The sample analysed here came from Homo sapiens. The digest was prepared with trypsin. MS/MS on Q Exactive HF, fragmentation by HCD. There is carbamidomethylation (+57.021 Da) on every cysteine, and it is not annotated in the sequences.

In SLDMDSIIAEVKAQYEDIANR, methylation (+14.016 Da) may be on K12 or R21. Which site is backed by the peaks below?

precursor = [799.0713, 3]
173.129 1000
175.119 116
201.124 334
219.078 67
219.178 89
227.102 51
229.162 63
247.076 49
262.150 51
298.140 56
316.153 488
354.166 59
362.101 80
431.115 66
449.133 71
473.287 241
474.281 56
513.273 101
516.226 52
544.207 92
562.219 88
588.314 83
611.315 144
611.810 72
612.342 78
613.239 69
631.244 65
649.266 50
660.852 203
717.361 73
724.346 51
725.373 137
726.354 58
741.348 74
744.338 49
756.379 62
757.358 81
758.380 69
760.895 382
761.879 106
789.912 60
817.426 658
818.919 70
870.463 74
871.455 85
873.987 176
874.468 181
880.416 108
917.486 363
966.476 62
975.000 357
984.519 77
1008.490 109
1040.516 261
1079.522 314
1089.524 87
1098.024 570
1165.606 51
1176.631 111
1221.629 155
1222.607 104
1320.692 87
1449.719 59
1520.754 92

Evidence: y1 at 175.119, y4 at 473.287 and y9 at 1079.522. Fits K12. Does not fit R21. The peptide is SLDMDSIIAEVK(+14.02)AQYEDIANR; the site is K12.

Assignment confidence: very likely, 90%
Explained peaks: 175.119 (y1), 473.287 (y4), 588.314 (y5), 717.361 (y6), 880.416 (y7), 1008.490 (y8), 1079.522 (y9), 1221.629 (y10), 611.315 (y10++), 1320.692 (y11), 660.852 (y11++), 1449.719 (y12), 725.373 (y12++), 1520.754 (y13), 760.895 (y13++), 817.426 (y14++), 873.987 (y15++), 917.486 (y16++), 975.000 (y17++), 1040.516 (y18++), 1098.024 (y19++), 201.124 (b2), 316.153 (b3), 562.219 (b5), 758.380 (b14++), 966.476 (y17-NH3++), 1089.524 (y19-NH3++), 298.140 (b3-H2O), 544.207 (b5-H2O), 631.244 (b6-H2O), 744.338 (b7-H2O), 173.129 (a2), 247.076 (int DM), 362.101 (int DMD), 449.133 (int DMDS)